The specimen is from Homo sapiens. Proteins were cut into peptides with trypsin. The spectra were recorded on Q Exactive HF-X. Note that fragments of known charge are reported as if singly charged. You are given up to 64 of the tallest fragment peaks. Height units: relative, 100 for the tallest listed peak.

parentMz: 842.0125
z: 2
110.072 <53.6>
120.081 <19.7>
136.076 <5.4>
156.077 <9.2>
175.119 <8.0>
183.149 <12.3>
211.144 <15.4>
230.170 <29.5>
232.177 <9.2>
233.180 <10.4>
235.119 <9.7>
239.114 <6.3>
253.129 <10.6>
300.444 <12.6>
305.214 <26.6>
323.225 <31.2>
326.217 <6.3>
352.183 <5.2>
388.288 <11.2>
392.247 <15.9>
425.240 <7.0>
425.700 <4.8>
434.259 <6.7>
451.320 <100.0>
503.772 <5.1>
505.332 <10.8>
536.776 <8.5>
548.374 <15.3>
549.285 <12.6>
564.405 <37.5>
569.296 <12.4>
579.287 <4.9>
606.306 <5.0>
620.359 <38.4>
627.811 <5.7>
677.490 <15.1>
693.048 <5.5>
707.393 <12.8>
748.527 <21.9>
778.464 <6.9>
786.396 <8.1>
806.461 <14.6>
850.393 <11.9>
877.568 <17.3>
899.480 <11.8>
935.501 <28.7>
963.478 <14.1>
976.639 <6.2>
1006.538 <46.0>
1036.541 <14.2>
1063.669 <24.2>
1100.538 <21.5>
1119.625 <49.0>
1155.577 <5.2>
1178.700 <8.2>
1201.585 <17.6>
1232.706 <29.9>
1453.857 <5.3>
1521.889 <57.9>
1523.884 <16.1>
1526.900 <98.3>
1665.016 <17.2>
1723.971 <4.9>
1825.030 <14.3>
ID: [TMTpro]-SLDSVEALIK[TMTpro]
Estimated confidence: tentative, 50%
Also possible: [TMTpro]-SLDSVEALLK[TMTpro], tentative, 50%
The sequence fits with Ile and with Leu.
Fragment matches, taking the likeliest candidate: {"tag ion": 305.214, "b1": 392.247, "y1": 451.320, "b2": 505.332, "y2": 564.405, "b3": 620.359, "y3": 677.490, "b4": 707.393, "y4": 748.527, "a5": 778.464, "b5": 806.461, "y5": 877.568, "b6": 935.501, "y6": 976.639, "b7": 1006.538, "y7": 1063.669, "b8": 1119.625, "y8": 1178.700, "b9": 1232.706}